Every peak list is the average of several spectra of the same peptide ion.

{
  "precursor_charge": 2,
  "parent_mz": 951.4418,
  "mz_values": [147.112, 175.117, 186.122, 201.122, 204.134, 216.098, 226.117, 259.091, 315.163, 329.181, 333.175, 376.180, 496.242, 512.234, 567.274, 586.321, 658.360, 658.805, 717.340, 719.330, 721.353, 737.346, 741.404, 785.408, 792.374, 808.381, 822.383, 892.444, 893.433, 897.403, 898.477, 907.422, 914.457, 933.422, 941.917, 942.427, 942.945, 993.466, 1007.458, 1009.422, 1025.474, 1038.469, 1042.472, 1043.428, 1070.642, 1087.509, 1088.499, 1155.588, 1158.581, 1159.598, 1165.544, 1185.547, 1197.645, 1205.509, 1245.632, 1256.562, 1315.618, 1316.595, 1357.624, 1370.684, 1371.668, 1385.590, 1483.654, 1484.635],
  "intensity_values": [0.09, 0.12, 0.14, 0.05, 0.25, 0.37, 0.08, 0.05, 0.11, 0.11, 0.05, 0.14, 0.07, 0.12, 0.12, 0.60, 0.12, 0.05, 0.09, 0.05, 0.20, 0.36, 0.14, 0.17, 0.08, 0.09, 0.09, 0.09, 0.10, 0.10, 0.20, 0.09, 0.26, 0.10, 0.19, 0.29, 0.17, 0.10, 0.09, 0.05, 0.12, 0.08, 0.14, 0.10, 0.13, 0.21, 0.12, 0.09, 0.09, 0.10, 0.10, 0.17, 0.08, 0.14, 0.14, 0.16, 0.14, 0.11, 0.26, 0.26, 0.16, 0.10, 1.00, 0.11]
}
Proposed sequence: EETGKTAFETAPQ[Oxidation]YEGK (99%)
Chemical formula: C82H124N20O32 | Calculated monoisotopic mass: 1900.8691 Da | Intensity explained: 28% | Bond coverage: 12 of 16 | Protein match: Ketol-acid reductoisomerase (NADP(+)) (ilvC, P05793) | Protein positions: 332-348 | Residues the ladder does not order: T3-K5, P12-Q13
Annotated peaks: {"147.112": "y_1", "186.122": "y_2-18", "204.134": "y_2", "259.091": "b_2", "315.163": "y_3-18", "333.175": "y_3", "496.242": "y_4", "717.340": "b_7", "719.330": "y_6-18", "737.346": "y_6", "808.381": "y_7", "822.383": "y_15^2", "942.427": "precursor-18^2", "942.945": "precursor-17^2", "993.466": "b_9", "1038.469": "y_9", "1165.544": "b_11", "1185.547": "y_10", "1256.562": "y_11", "1357.624": "y_12"}

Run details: Species: Escherichia coli. Fragmentation by HCD.